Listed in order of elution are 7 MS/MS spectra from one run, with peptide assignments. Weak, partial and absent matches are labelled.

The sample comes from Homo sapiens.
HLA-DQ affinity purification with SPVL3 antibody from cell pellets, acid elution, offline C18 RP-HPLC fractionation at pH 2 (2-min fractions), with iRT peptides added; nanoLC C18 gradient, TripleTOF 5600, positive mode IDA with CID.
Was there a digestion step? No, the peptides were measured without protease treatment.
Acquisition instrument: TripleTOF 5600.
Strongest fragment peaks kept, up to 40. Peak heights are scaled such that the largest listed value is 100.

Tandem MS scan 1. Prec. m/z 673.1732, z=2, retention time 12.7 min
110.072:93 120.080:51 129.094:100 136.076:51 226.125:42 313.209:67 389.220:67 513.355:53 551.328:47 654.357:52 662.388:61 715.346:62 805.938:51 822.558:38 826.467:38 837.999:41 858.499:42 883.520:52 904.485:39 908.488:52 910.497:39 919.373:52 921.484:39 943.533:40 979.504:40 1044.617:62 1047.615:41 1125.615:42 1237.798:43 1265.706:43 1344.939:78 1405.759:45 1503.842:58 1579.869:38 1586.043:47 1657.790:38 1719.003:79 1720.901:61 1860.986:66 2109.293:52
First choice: unidentified

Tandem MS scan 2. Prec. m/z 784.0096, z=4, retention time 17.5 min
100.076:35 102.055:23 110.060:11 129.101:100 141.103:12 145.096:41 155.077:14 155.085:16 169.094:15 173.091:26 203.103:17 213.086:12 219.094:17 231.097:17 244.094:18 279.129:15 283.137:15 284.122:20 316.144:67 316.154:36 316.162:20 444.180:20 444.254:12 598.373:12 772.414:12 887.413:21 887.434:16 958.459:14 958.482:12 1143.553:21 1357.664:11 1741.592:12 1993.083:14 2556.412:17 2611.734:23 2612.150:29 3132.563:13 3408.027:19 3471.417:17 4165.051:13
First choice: no reliable match

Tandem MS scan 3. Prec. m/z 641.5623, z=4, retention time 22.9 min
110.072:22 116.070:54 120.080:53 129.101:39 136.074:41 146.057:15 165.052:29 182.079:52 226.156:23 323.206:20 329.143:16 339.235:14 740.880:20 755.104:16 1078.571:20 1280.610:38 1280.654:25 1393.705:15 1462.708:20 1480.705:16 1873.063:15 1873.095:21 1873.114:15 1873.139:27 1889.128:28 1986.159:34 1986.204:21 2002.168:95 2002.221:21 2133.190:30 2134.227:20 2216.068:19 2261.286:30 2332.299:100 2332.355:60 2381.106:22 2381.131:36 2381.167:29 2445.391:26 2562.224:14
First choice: unknown

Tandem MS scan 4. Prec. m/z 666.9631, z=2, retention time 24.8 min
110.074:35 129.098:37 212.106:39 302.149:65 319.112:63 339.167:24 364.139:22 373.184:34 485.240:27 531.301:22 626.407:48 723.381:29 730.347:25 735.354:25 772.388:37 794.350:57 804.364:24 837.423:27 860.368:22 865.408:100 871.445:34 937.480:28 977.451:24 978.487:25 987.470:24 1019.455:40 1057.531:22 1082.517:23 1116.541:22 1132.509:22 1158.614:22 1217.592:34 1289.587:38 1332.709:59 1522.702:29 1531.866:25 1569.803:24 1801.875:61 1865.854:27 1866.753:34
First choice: not identified

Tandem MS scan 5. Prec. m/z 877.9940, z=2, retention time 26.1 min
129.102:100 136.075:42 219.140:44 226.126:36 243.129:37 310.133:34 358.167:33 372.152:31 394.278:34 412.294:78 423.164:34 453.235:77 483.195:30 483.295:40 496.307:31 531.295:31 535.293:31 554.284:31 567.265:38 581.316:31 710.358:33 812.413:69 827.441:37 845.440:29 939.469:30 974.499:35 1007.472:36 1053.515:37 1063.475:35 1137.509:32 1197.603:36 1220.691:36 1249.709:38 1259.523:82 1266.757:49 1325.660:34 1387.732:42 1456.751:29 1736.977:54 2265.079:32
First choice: LGKLQQLEDKLNNEL - 0.90
Peak labels: y_2-H2O+ (243.129); y_3-NH3+ (358.167); b_4-H2O+ (394.278); b_4+ (412.294); internal-LQQL (483.295); y_9-H2O++ (535.293); b_14++ (812.413); y_7-H2O+ (827.441); y_7+ (845.440); y_8+ (974.499); y_10-H2O+ (1197.603); b_11-NH3+ (1249.709); b_11+ (1266.757); y_11-H2O+ (1325.660); y_12+ (1456.751)

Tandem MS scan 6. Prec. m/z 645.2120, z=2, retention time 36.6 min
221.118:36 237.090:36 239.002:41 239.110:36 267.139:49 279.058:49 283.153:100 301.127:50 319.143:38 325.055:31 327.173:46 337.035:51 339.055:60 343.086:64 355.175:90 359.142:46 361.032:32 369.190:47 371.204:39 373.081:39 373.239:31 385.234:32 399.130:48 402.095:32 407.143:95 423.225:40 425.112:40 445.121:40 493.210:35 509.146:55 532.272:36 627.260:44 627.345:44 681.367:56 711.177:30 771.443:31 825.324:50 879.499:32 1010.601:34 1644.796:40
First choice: no reliable match

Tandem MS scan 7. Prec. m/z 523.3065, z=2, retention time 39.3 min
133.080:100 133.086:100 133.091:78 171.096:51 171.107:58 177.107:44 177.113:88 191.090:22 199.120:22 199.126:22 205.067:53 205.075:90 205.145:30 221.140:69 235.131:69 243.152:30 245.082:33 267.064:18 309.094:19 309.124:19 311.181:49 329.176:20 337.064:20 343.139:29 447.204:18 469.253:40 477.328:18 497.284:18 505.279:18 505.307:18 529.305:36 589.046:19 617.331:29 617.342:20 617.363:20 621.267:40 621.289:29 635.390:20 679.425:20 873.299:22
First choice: no reliable match